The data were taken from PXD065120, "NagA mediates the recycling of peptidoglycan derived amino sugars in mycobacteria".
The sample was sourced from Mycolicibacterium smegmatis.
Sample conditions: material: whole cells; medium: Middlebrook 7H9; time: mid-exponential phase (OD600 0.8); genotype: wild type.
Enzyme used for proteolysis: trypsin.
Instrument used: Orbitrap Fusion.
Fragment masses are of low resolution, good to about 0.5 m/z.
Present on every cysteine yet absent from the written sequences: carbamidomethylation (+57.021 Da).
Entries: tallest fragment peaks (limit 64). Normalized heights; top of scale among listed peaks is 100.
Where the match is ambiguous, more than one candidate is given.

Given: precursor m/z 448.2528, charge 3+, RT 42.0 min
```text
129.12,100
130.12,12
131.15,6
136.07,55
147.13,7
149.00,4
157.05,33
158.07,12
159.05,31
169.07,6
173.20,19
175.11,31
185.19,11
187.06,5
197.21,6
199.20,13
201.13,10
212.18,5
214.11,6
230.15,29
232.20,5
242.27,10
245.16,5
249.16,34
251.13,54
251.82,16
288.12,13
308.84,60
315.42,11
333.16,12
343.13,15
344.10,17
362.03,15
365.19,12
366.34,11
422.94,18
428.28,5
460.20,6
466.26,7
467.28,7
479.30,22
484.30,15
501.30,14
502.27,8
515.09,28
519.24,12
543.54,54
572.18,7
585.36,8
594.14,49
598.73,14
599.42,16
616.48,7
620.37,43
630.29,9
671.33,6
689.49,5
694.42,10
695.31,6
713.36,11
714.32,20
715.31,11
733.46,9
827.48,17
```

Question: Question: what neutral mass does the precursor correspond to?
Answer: It is 1341.737 Da, since (m/z − 1.00728) × 3 gives that value.

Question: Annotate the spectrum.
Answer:
175.11  y1
288.12  y2
501.30  y4
251.13  y4^2+
616.48  y5
308.84  y5^2+
422.94  y7^2+
479.30  y8^2+
515.09  y9^2+
543.54  y10^2+
594.14  y11^2+
157.05  b2
484.30  y4-NH3
599.42  y5-NH3
519.24  b11-H2O^2+
129.12  a2
230.15  a3

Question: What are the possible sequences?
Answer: GVTGALIDDGRLR
Estimated probability: 0.99

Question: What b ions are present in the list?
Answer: b2.

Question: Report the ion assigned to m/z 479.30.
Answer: The signal at m/z 479.30 corresponds to y8^2+, namely the last 8 residues (LIDDGRLR), charge 2+.

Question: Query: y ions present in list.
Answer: y1, y2, y4, y5, y7, y8, y9, y10 and y11.